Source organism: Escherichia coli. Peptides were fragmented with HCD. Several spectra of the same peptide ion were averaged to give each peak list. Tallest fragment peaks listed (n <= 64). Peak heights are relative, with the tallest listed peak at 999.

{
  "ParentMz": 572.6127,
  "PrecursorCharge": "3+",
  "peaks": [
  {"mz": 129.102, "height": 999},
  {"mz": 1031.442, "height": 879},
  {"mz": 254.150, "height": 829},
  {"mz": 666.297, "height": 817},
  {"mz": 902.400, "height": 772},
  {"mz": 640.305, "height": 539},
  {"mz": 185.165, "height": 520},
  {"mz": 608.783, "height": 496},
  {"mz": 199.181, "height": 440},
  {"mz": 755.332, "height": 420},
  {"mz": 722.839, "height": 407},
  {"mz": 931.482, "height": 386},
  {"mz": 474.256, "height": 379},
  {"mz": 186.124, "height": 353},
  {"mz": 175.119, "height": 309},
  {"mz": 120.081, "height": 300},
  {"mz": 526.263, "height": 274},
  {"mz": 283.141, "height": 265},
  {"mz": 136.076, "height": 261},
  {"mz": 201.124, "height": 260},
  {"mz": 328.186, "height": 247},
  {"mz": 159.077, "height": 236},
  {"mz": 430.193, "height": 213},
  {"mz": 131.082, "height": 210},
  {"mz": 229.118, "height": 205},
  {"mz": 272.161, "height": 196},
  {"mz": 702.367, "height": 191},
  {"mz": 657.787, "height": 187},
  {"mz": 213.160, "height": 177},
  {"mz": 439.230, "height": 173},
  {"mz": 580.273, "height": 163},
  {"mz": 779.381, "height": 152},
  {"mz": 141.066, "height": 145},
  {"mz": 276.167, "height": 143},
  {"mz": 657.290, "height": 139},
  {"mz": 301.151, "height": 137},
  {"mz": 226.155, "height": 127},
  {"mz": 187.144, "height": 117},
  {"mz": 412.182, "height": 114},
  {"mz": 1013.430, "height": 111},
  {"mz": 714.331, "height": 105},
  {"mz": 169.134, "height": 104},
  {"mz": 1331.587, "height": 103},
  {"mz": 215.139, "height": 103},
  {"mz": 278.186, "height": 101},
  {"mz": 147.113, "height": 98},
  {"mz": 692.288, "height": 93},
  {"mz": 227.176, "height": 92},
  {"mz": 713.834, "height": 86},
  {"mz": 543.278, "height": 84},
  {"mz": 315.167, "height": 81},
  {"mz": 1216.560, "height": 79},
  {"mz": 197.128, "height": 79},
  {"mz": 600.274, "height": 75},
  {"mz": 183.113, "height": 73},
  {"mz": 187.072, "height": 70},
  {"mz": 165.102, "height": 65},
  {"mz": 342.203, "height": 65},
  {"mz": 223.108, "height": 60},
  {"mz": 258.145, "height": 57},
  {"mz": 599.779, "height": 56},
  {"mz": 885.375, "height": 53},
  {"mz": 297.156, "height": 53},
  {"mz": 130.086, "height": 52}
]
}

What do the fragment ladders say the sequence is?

A neutral mass of 1714.816 Da follows from the precursor at m/z 572.6127 with charge 3+.

Beginning at water plus a proton (19.018), read the y ions from the C-terminus:
y1 175.119: +156.101 = R
y2 276.167: +101.048 = T
y3 439.230: +163.063 = Y
y4 526.263: +87.033 = S
y5 640.305: +114.042 = N
y6 755.332: +115.027 = D
y7 902.400: +147.068 = F
y8 1031.442: +129.042 = E
y10 1216.560: +185.118 = tentatively G + K, order unknown
y11 1331.587: +115.027 = D
MH+ - last y ion: 384.24 = an unread stretch

Start at 1.007 (a proton) and follow the b series from the N-terminus:
b2 159.077: +158.070 = tentatively A + S, or G + T, order unknown
b3 272.161: +113.084 = L/I

Joining the ladders at b 272.161 and y 1331.587: 113.08 = L/I

These steps get as far as <gap 158.070>LLD<gap 185.118>EFDNSYTR, leaving the gaps open. Each L may be isoleucine.

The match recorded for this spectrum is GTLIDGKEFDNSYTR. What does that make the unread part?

Gap 158.070 -> GT (158.069)
Gap 185.118 -> GK (185.116)
Calculated mass 1714.816 Da; observed 1714.816 Da.

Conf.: 0.99
Peak annotations:
120.081 → imm F
131.082 → a2
136.076 → imm Y
141.066 → b2-H2O
159.077 → b2
175.119 → y1
186.124 → internal GK
187.144 → internal TL-CO
197.128 → internal TL-H2O
199.181 → internal LI-CO
201.124 → internal ID-CO
215.139 → internal TL
227.176 → internal LI
229.118 → internal ID
254.150 → b3-H2O
258.145 → internal KE
272.161 → b3
276.167 → y2
297.156 → internal GKE-H2O
301.151 → internal DGK
315.167 → internal GKE
342.203 → internal LID
430.193 → internal DGKE
439.230 → y3
526.263 → y4
580.273 → y9++
599.779 → y10-H2O++
600.274 → y10-NH3++
608.783 → y10++
640.305 → y5
657.290 → y11-H2O++
657.787 → y11-NH3++
666.297 → y11++
713.834 → y12-H2O++
714.331 → y12-NH3++
722.839 → y12++
755.332 → y6
779.381 → y13++
885.375 → y7-NH3
902.400 → y7
1013.430 → y8-H2O
1031.442 → y8
1216.560 → y10
1331.587 → y11